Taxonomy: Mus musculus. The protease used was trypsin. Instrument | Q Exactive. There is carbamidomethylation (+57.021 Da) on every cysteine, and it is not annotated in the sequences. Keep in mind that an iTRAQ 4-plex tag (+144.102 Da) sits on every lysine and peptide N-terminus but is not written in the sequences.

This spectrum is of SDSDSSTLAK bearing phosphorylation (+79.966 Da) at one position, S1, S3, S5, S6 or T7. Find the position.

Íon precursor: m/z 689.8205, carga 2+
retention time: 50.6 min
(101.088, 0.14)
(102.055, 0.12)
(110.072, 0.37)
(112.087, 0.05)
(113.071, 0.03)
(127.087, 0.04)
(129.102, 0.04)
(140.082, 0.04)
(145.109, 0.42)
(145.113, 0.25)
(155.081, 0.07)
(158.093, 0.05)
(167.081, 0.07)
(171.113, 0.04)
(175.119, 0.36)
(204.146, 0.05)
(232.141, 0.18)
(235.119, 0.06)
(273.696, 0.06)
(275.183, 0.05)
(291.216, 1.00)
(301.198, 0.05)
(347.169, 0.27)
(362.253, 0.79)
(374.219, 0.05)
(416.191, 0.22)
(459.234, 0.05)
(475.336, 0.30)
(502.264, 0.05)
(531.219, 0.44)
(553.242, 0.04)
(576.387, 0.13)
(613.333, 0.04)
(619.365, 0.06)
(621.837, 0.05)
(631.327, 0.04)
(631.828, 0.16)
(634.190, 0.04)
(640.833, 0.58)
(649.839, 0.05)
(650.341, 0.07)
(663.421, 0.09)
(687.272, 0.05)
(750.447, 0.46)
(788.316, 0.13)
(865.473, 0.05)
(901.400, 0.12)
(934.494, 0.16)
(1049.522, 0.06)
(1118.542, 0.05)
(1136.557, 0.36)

The site that agrees with b1+ at 232.141 and b2+ at 347.169 is S3 and not S1. Modification at S3 explains y6+ at 750.447 and y7+ at 865.473; modification at S5 does not. The evidence from y5+ at 663.421, y6+ at 750.447 and y7+ at 865.473 fits S3 and not S6. The modification is located at S3, i.e. SDS(ph)DSSTLAK.

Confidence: very strong
Peak assignments: y1+ 291.216; y2+ 362.253; p-H3PO4++ 640.833; y6+ 750.447; b4-H3PO4+ 531.219; cleaved tag 145.109; y3+ 475.336; b2+ 347.169; b3-H3PO4+ 416.191; b1+ 232.141; y8-H3PO4+ 934.494; y4+ 576.387; y5+ 663.421; y9-H3PO4+ 1049.522; y7+ 865.473; a1+ 204.146